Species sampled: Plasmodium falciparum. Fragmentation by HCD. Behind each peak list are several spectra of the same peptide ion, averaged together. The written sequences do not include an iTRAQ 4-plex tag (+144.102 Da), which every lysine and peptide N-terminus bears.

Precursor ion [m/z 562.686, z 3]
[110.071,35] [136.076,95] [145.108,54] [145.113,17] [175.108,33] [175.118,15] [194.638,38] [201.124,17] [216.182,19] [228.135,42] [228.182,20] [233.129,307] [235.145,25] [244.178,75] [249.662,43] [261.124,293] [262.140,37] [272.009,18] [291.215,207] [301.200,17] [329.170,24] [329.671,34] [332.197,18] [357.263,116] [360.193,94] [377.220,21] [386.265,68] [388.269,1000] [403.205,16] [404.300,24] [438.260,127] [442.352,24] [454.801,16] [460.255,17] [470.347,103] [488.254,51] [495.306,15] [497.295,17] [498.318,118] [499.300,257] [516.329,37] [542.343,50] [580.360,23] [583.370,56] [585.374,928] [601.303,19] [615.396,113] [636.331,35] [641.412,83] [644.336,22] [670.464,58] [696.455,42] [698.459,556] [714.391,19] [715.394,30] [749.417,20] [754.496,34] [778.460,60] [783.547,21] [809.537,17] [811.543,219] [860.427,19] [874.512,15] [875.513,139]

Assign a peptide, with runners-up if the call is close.
* VILDLLPYVQPK | 99%

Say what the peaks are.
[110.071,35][unassigned] [136.076,95][Y immonium] [145.108,54][tag ion] [145.113,17][unassigned] [175.108,33][unassigned] [175.118,15][unassigned] [194.638,38][y2²⁺] [201.124,17][unassigned] [216.182,19][a1] [228.135,42][int VQ] [228.182,20][unassigned] [233.129,307][int PY-CO] [235.145,25][unassigned] [244.178,75][b1] [249.662,43][unassigned] [261.124,293][int PY] [262.140,37][unassigned] [272.009,18][unassigned] [291.215,207][y1] [301.200,17][unassigned] [329.170,24][unassigned] [329.671,34][unassigned] [332.197,18][unassigned] [357.263,116][b2] [360.193,94][int PYV] [377.220,21][unassigned] [386.265,68][unassigned] [388.269,1000][y2] [403.205,16][unassigned] [404.300,24][unassigned] [438.260,127][y6²⁺] [442.352,24][a3] [454.801,16][unassigned] [460.255,17][unassigned] [470.347,103][b3] [488.254,51][int PYVQ] [495.306,15][unassigned] [497.295,17][unassigned] [498.318,118][y3-H2O] [499.300,257][y3-NH3] [516.329,37][y3] [542.343,50][unassigned] [580.360,23][unassigned] [583.370,56][unassigned] [585.374,928][b4] [601.303,19][unassigned] [615.396,113][y4] [636.331,35][unassigned] [641.412,83][unassigned] [644.336,22][unassigned] [670.464,58][a5] [696.455,42][unassigned] [698.459,556][b5] [714.391,19][unassigned] [715.394,30][unassigned] [749.417,20][unassigned] [754.496,34][unassigned] [778.460,60][y5] [783.547,21][a6] [809.537,17][unassigned] [811.543,219][b6] [860.427,19][unassigned] [874.512,15][unassigned] [875.513,139][y6]

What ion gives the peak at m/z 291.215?
It is y1 at m/z 291.215: the last residue (K), charge 1+.

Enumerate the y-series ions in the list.
y1, y2, y3, y4, y5 and y6.

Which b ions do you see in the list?
b1, b2, b3, b4, b5 and b6.